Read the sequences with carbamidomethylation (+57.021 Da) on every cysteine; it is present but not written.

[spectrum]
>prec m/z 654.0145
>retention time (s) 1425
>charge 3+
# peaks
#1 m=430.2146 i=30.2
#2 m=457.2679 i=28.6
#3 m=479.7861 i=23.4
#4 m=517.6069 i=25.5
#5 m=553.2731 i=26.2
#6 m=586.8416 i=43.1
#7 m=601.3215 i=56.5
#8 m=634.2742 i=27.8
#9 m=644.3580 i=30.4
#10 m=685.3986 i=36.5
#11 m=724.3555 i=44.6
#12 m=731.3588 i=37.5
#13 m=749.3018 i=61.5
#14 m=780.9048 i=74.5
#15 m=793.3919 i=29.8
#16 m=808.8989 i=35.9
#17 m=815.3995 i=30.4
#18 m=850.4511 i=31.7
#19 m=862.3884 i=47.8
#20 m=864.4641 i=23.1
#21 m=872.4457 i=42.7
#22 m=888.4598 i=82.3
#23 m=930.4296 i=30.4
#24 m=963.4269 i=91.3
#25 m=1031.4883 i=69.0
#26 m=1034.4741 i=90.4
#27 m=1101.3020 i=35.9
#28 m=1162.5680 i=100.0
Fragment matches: 634.2742 -> y5 | 685.3986 -> b7 | 731.3588 -> y13 2+ | 749.3018 -> y6 | 780.9048 -> y14 2+ | 862.3884 -> y7 | 888.4598 -> y16 2+ | 963.4269 -> y8 | 1034.4741 -> y9 | 1162.5680 -> y10
Candidate sequences:
1. LASKVDAIKATLDNDEEK (almost certain, 99%)
Mods: none | Elemental formula: C83H142N22O32 | Calculated monoisotopic mass: 1959.0161 Da | Bond coverage: 10 of 17 | Source protein: Chaperonin 60 subunit beta 1, chloroplastic (CPN60B1, P21240) | Protein positions: 476-493 | Organism: Arabidopsis thaliana

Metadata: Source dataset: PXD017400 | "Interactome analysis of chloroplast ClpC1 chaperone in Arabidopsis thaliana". Organism: Arabidopsis thaliana. Sample conditions: material: rosette leaf, StrepTactin affinity eluate. The peptides come from proteins digested with trypsin. Measurements were performed with Q Exactive as the instrument.